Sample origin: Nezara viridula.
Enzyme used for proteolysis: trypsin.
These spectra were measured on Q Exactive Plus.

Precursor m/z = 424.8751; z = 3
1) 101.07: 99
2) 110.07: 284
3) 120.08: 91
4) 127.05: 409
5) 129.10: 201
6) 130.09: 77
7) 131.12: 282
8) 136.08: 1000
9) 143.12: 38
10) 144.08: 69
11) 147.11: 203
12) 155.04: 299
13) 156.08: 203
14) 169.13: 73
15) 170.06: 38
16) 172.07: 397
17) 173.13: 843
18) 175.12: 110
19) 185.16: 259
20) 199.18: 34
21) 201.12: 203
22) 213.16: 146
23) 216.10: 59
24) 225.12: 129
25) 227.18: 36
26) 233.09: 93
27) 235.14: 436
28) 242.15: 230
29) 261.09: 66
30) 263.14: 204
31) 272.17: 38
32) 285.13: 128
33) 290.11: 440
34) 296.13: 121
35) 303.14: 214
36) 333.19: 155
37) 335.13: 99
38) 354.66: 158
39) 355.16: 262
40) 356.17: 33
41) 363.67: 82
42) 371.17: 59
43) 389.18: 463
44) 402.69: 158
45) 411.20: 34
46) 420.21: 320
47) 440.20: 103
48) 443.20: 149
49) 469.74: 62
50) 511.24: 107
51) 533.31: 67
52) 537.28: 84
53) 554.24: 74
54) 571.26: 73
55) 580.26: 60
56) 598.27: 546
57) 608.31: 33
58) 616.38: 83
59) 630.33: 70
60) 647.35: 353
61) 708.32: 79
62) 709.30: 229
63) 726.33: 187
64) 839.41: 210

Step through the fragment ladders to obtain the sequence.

The neutral mass of the precursor (m/z 424.8751, 3+) is 1271.603 Da.

y series, C-terminal residue first, counted from water plus a proton (19.018):
y1 156.08: +137.06 = H
y2 303.14: +147.06 = F
y3 440.20: +137.06 = H
y4 511.24: +71.04 = A
y5 598.27: +87.03 = S
y6 726.33: +128.06 = Q
y7 839.41: +113.08 = L/I
Remaining mass between the last y ion and MH+: 433.20 = a gap of unknown composition

b series, N-terminal end first, starting from the mass of a proton (1.007):
b2 172.07: +171.06 = tentatively G + N, order unknown
b3 335.13: +163.06 = Y

Given the precursor mass, the b ion at 335.13 and the y ion at 839.41 break bonds that are 99.08 apart: V

That gives [171.06]YVLQSAHFH; these steps do not settle the rest. I and L are not distinguished.

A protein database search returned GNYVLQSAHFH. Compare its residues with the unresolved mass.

171.06 = GN (calculated 171.064)
The whole peptide comes to 1271.605 Da, against 1271.603 measured.

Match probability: 0.99
Fragment annotation:
- 101.07: Imm-Q
- 110.07: Imm-H
- 120.08: Imm-F
- 136.08: Imm-Y
- 144.08: a2
- 155.04: b2-NH3
- 156.08: y1
- 172.07: b2
- 185.16: int VL-CO
- 213.16: int VL
- 216.10: int QS
- 235.14: int YV-CO
- 242.15: int LQ
- 263.14: int YV
- 285.13: y2-H2O
- 296.13: int SAH
- 303.14: y2
- 335.13: b3
- 354.66: y6-H2O^2+
- 355.16: y6-NH3^2+
- 356.17: int AHF
- 363.67: y6^2+
- 411.20: y7-H2O^2+
- 420.21: y7^2+
- 440.20: y3
- 443.20: int SAHF
- 469.74: y8^2+
- 511.24: y4
- 580.26: y5-H2O
- 598.27: y5
- 708.32: y6-H2O
- 709.30: y6-NH3
- 726.33: y6
- 839.41: y7